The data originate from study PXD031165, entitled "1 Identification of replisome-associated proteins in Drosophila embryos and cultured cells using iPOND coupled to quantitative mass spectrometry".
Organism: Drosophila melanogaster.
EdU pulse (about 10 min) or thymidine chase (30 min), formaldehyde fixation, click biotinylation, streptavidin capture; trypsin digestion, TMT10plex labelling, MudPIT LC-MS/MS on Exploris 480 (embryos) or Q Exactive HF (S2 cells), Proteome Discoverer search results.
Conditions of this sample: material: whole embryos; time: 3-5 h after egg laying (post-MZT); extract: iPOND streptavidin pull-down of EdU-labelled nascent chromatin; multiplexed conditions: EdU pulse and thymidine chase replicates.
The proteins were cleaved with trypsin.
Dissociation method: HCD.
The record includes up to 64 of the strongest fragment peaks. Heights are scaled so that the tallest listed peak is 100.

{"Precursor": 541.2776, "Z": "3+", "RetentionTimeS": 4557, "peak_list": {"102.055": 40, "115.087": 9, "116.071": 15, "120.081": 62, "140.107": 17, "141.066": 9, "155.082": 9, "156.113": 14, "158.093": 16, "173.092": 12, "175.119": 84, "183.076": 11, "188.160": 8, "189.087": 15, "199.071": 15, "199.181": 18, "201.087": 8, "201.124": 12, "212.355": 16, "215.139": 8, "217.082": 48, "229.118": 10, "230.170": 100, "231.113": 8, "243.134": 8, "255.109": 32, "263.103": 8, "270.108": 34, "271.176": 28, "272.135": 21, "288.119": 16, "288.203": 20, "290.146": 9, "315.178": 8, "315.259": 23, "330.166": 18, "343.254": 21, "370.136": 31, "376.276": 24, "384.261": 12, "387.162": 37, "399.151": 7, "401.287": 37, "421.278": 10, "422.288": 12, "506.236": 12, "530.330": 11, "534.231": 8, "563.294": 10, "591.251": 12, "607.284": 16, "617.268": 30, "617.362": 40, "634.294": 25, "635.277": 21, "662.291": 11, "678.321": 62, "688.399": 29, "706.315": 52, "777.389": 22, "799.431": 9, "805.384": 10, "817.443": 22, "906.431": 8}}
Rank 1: DRDFTAVEASELIR, 99%
Elemental formula: C69H112N20O25 | Error: +0.1 ppm | Intensity explained: 72% | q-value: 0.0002 | Neutral mass: 1620.811 Da
Matched peaks: 102.055 is immonium E, 120.081 is immonium F, 155.082 is TA-H2O internal, 158.093 is y1-NH3, 173.092 is TA internal, 175.119 is y1, 183.076 is EA-H2O internal, 189.087 is SE-CO internal, 199.071 is SE-H2O internal, 201.087 is EA internal, 201.124 is VE-CO internal, 215.139 is EL-CO internal, 217.082 is SE internal, 229.118 is VE internal, 243.134 is EL internal, 255.109 is b2-NH3, 263.103 is DF internal, 270.108 is EAS-H2O internal, 271.176 is y2-NH3, 272.135 is b2, 288.119 is EAS internal, 288.203 is y2, 330.166 is SEL internal, 370.136 is b3-NH3, 384.261 is y3-NH3, 387.162 is b3, 401.287 is y3, 506.236 is a4, 530.330 is y4, 534.231 is b4, 607.284 is a5, 617.268 is b5-H2O, 617.362 is y5, 635.277 is b5, 678.321 is a6, 688.399 is y6, 706.315 is b6, 777.389 is a7, 799.431 is y7-H2O, 805.384 is b7, 817.443 is y7